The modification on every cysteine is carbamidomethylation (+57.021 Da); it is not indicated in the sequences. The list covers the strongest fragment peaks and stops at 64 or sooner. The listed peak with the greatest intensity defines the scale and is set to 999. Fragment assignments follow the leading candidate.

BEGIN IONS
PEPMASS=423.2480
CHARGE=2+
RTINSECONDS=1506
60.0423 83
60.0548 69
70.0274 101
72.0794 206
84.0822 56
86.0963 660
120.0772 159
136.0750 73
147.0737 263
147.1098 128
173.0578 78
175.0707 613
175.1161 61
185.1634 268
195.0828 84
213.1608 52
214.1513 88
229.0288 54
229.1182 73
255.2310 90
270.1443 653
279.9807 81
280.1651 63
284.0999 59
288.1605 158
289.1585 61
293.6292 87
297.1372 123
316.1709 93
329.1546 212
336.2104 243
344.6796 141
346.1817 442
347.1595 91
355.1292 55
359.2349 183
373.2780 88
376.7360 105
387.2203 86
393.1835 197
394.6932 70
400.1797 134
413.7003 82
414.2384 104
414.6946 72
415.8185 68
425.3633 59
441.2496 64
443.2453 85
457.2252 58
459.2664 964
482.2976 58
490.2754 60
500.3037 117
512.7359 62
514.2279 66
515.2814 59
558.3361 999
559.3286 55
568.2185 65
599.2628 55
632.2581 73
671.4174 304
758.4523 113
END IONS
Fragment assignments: 175.1161: y1 +R | 289.1585: y2 +N | 346.1817: y3 +G | 459.2664: y4 +I | 558.3361: y5 +V | 671.4174: y6 +L | 336.2104: y6++ | 758.4523: y7 +S | 175.0707: b2 +SS | 288.1605: b3 +L | 387.2203: b4 +V | 500.3037: b5 +I | 329.1546: y3-NH3 | 270.1443: b3-H2O | 482.2976: b5-H2O | 147.0737: a2 | 414.2384: p-H2O++ | 185.1634: internal LV-CO | 213.1608: internal LV | 72.0794: immonium V | 86.0963: immonium L/I
Candidate: SSLVIGNR
Confidence: 0.99
Elemental formula: C35H64N12O12; Calculated mass: 844.4767 Da; Precursor mass error: +5.6 ppm; Intensity explained: 64%; Bond coverage: 7 of 7; Specificity: one end was not made by the enzyme; Order not shown by the fragments: none

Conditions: Organism: Morus alba. Experimental condition: material: suspension culture cells; extract: total protein, phenol extraction, tryptic digest; time: 24 h. Protease for the digest: trypsin. Instrument and fragmentation method: 6550 iFunnel Q-TOF LC/MS, CID.